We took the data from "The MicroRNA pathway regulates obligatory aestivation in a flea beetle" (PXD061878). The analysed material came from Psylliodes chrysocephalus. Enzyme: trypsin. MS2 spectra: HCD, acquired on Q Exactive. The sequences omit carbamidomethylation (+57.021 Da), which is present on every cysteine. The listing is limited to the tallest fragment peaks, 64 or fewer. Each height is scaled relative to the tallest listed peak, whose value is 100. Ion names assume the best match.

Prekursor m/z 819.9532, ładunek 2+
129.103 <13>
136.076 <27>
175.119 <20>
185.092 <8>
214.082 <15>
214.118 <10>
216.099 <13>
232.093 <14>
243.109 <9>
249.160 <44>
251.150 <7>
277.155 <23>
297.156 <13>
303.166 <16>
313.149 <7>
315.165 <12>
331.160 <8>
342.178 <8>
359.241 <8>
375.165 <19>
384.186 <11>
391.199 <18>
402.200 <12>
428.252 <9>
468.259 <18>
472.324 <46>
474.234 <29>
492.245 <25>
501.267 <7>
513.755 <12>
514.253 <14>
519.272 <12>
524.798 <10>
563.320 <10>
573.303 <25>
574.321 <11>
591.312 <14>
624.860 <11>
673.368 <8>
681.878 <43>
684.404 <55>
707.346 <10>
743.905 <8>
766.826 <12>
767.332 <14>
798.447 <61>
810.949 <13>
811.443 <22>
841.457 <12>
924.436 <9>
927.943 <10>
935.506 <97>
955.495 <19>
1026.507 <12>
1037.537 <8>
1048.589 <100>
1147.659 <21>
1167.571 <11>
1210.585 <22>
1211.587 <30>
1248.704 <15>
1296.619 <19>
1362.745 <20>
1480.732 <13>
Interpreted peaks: 175.119 is y(1); 359.241 is y(3); 472.324 is y(4); 684.404 is y(6); 798.447 is y(7); 935.506 is y(8); 468.259 is y(8)(2+); 1048.589 is y(9); 524.798 is y(9)(2+); 1147.659 is y(10); 1248.704 is y(11); 624.860 is y(11)(2+); 1362.745 is y(12); 681.878 is y(12)(2+); 277.155 is b(2); 391.199 is b(3); 492.245 is b(4); 591.312 is b(5); 841.457 is b(7); 955.495 is b(8); 1167.571 is b(10); 673.368 is y(12)-NH3(2+); 474.234 is b(4)-H2O; 573.303 is b(5)-H2O; 249.160 is a(2); 563.320 is a(5); 810.949 is precursor-H2O(2+); 811.443 is precursor-NH3(2+); 216.099 is internal NT; 251.150 is internal LH; 297.156 is internal NTV-H2O; 315.165 is internal NTV; 428.252 is internal INTV; 136.076 is immonium Y
Peptide: YINTVLHNPDLALR
How sure: very high, 99%
Modifications: none | Molecular formula: C74H119N21O21 | Precursor error: +1.8 ppm | Cleavages seen: 10 of 13 | Protein: Clathrin heavy chain (PSYICH_LOCUS11920, A0A9P0GDL2) | Position in protein: 344-357 | Protein's organism: Psylliodes chrysocephalus | Order not shown by the fragments: Y1-I2, P9-D10, A12-L13